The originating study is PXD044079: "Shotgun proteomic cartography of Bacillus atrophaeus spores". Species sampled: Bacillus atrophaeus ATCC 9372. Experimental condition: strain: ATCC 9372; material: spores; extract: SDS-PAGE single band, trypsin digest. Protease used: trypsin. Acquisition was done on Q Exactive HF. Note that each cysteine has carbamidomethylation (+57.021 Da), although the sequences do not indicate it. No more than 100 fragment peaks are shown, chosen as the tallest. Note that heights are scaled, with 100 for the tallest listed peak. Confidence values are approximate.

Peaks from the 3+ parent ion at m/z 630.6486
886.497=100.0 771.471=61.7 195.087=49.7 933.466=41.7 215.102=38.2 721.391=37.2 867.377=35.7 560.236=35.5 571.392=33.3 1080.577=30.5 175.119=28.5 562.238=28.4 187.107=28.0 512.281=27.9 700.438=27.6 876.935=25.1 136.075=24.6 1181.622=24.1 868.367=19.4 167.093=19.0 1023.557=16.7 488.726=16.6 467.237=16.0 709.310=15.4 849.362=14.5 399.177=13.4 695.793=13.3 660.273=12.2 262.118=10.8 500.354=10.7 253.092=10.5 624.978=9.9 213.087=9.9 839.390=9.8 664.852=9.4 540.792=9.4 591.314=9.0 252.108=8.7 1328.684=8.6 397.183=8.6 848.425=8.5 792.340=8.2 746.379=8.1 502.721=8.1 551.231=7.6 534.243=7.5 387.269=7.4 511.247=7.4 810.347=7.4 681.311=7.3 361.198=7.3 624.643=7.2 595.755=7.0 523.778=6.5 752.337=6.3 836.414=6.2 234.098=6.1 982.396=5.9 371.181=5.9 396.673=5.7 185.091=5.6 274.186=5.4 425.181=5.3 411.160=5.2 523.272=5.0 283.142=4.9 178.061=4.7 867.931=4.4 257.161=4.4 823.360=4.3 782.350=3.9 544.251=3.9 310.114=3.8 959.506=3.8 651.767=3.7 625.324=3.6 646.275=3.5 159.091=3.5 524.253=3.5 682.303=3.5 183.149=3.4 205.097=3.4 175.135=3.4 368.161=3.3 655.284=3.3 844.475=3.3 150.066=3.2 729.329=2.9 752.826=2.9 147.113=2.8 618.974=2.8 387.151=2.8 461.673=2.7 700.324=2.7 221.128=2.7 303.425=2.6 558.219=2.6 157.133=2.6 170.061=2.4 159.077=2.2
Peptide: HGGFYFTGHDAEALLVR (almost certain)
Modified residues: none; Molecular formula: C87H124N24O24; Calculated monoisotopic mass: 1888.9220 Da; Explained intensity: 71%; Backbone bonds with an ion: 16 of 16; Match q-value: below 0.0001; From protein: Spermatogenesis-associated protein 20-like TRX domain-containing protein (BATR1942_18470, A0ABM5M3A2)
Identified fragments: [(886.497, "y8"), (771.471, "y7"), (195.087, "b2"), (867.377, "b8"), (560.236, "b10^2"), (571.392, "y5"), (1080.577, "y10"), (175.119, "y1"), (562.238, "b5"), (512.281, "y9^2"), (700.438, "y6"), (876.935, "y16^2"), (136.075, "imm(Y)"), (1181.622, "y11"), (167.093, "a2"), (1023.557, "y9"), (709.310, "b6"), (849.362, "b8-H2O"), (399.177, "b4"), (695.793, "b13^2"), (660.273, "b12^2"), (262.118, "internal-GGF"), (500.354, "y4"), (253.092, "internal-HD"), (624.978, "precursor-NH3^3"), (664.852, "y12^2"), (540.792, "y10^2"), (591.314, "y11^2"), (252.108, "b3"), (1328.684, "y12"), (848.425, "y15^2"), (792.340, "b7-H2O"), (746.379, "y13^2"), (502.721, "b9^2"), (551.231, "b10-H2O^2"), (534.243, "a5"), (387.269, "y3"), (810.347, "b7"), (681.311, "a6"), (624.643, "precursor-H2O^3"), (595.755, "b11^2"), (752.337, "b14^2"), (234.098, "b3-H2O"), (371.181, "a4"), (396.673, "b7-H2O^2"), (274.186, "y2"), (425.181, "b8-H2O^2"), (411.160, "internal-TGHD"), (867.931, "y16-H2O^2"), (257.161, "y2-NH3"), (310.114, "internal-GHD"), (205.097, "internal-GF"), (368.161, "internal-GFY"), (387.151, "internal-DAEA"), (159.077, "internal-TG")]
Further peaks fit a co-eluting peptide: DVLPDPIYNSK (2+, m/z 630.83): y1 147.113, b2 215.102, y4 511.247, y6 721.391, y7 836.414, y8 933.466